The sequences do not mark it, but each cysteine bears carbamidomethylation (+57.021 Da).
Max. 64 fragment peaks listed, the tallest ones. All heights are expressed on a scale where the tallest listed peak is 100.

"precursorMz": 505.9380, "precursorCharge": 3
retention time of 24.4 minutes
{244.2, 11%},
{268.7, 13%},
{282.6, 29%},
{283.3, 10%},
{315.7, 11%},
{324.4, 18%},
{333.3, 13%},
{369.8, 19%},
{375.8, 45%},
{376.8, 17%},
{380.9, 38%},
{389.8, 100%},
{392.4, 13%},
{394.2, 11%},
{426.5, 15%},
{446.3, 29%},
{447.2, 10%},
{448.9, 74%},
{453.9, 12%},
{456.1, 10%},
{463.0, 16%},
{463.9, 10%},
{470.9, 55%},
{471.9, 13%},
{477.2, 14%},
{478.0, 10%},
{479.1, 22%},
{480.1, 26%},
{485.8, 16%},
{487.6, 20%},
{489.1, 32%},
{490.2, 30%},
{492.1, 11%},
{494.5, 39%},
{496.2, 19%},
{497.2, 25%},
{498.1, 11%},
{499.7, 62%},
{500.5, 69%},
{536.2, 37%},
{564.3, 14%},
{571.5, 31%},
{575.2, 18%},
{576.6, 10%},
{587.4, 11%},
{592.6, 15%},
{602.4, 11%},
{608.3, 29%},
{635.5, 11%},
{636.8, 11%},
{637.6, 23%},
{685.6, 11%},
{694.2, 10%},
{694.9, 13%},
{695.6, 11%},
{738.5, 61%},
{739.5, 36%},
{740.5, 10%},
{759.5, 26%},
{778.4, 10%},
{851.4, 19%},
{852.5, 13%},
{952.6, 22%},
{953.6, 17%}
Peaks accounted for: b8++ (389.8), y6+ (738.5), b10++ (536.2), y6+ M+1 (739.5), b11++ (571.5), y4+ (446.3), y8+ (952.6), y7+ (851.4), y5+ (575.2), y8+ M+1 (953.6), y7++ (426.5), b6+ (564.3), y8++ (477.2), y7+ M+1 (852.5), b7++ (333.3), y2+ (244.2), b12++ (636.8), b4+ (394.2), b13++ or y13-H2O++ (685.6), y4+ M+1 (447.2)
Suggested sequence: KAGHAVTIYEAMPK
Match confidence: 0.99
PTMs: none
Molecular formula: C68H110N18O19S
Calculated monoisotopic mass: 1514.7915 Da
Precursor mass error: +0.4 ppm
Intensity explained: 33%
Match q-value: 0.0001
Residues whose order the peaks leave open: K1-H4, A5-V6, P13-K14

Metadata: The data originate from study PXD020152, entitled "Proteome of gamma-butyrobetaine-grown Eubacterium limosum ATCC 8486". Sample organism: Eubacterium limosum. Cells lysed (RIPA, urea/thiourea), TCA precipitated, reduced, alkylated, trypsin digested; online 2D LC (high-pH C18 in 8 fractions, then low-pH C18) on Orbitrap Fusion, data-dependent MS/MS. Conditions of this sample: strain: ATCC 8486; genome: CP019962.1; material: cells; treatment: gamma-butyrobetaine as growth substrate; dose: 50 mM; medium: defined anaerobic low salt medium. Digest: trypsin. Measurements were performed with Orbitrap Fusion as the instrument. Fragments were measured at unit resolution, so match them within 0.5 m/z.